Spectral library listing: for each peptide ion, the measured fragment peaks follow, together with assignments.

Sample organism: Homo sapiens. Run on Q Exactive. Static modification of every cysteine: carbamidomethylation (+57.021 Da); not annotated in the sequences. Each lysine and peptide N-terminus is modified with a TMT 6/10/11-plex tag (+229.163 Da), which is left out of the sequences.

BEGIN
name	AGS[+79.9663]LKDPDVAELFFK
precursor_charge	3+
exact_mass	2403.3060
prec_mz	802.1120
mz         Intensity  Ion
================================
230.171    1000       intact tag
506.814    731        b6-H3PO4 2+
376.276    604        y1
523.345    467        y2
1294.727   363        y9
670.414    339        y3
427.251    326        b3-H3PO4
515.819    276
612.854    251        b8-H3PO4 2+
301.208    210        b1
783.501    206        y4
1082.647   186        y7
555.803    142        b6 2+
120.081    141        immonium F
358.230    123        b2
621.859    123
273.213    123        a1
983.577    114        y6
206.304    113
855.494    107
912.541    98         y5
769.452    93         precursor-H3PO4 3+
173.150    92
176.160    91
206.291    90
188.160    88
857.503    77
762.427    76         b11-H3PO4 2+
540.335    70         b4-H3PO4
586.376    69         int(LKD)
1012.622   65         b6-H3PO4
470.823    61
175.157    60
506.312    56
512.340    53
136.076    53
248.181    52
854.495    51
213.087    51         int(DP)
818.970    47         b12-H3PO4 2+
186.153    41
155.126    40
473.293    39         int(KD)
497.808    38
445.262    38
201.087    37         int(AE)
312.156    36         int(PDV)
1276.714   36         y9-H2O
449.300    35         b5-H3PO4 2+
159.133    34
156.123    34
775.455    33
313.244    33
512.236    32         int(PDVAE)
458.307    31
564.355    30
894.529    29         y5-H2O
1224.701   28         b8-H3PO4
102.056    27         immonium E
141.102    26
158.136    26
1075.114   26
229.167    26
183.150    26
END
Est. probability: 99%

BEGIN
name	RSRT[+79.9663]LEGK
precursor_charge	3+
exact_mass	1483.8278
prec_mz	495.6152
mz         Intensity  Ion
================================
230.170    1000       intact tag
433.298    613        y2
248.181    440
544.330    263        y3-H2O
675.425    257        y4
562.341    255        y3
110.072    201
344.250    196
173.150    190
376.275    164        y1
112.087    143        immonium R-NH3
176.160    141
155.126    125
386.271    115        b1
758.463    114        y5-H3PO4
462.958    108        precursor-H3PO4 3+
239.114    99
156.123    96
175.119    90
616.873    88
607.356    88
158.136    87
457.282    83
159.133    83
294.195    79
572.325    79
115.087    79
615.368    75
348.211    70
139.098    69
630.871    65
157.133    62
315.206    62         b3 2+
195.088    57
606.858    55
169.134    55
587.381    54
102.055    53         immonium E
175.156    52
197.129    50
158.129    49
403.298    46
188.160    45
356.725    32         b4-H3PO4 2+
776.471    30
695.875    30
453.627    28
404.281    28
678.389    28
570.355    27
443.282    26
595.352    26
167.093    26
473.304    25         b2
165.114    24
629.870    24
490.328    24
614.868    24
186.153    24
215.139    23
685.407    23
229.167    22
606.361    22
313.243    22
END
Est. probability: 95%
Competing matches: RS[+79.9663]RTLEGK, probability 5%